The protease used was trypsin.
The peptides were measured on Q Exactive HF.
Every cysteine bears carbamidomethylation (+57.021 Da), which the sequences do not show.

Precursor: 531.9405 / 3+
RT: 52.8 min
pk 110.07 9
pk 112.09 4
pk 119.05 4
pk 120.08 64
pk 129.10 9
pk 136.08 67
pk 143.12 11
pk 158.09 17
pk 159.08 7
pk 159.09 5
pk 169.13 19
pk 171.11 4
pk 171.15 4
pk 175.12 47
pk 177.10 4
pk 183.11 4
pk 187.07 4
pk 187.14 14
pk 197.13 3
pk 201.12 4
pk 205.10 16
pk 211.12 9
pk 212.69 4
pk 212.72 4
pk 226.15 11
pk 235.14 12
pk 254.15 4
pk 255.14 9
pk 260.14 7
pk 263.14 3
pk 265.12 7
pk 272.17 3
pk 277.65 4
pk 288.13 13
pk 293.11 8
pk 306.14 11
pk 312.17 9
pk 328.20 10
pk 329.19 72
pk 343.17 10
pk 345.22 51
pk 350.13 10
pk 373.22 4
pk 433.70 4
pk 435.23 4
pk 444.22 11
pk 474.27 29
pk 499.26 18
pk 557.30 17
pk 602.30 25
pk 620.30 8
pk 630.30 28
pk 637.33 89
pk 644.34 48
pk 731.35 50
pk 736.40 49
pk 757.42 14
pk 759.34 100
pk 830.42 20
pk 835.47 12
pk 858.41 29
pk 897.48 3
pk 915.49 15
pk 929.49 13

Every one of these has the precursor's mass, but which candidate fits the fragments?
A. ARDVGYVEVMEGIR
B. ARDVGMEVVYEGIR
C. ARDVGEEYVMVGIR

B, peptide ARDVGMEVVYEGIR. Number of matched b and y ions: 5 for A, 11 for B and 4 for C.

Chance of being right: 99%
Interpreted peaks: 112.09 -> immonium R-NH3, 136.08 -> immonium Y, 143.12 -> int(GI-CO), 158.09 -> y1-NH3, 159.08 -> int(EG-CO), 171.11 -> int(GI), 175.12 -> y1, 187.07 -> int(EG), 211.12 -> b2-NH3, 235.14 -> int(VY-CO), 263.14 -> int(VY), 265.12 -> int(YE-CO), 288.13 -> int(VGM), 293.11 -> int(YE), 328.20 -> y3-NH3, 343.17 -> b3, 345.22 -> y3, 350.13 -> int(YEG), 474.27 -> y4, 499.26 -> b5, 602.30 -> a6, 620.30 -> y5-NH3, 630.30 -> b6, 637.33 -> y5, 731.35 -> a7, 736.40 -> y6, 759.34 -> b7, 830.42 -> a8, 835.47 -> y7, 858.41 -> b8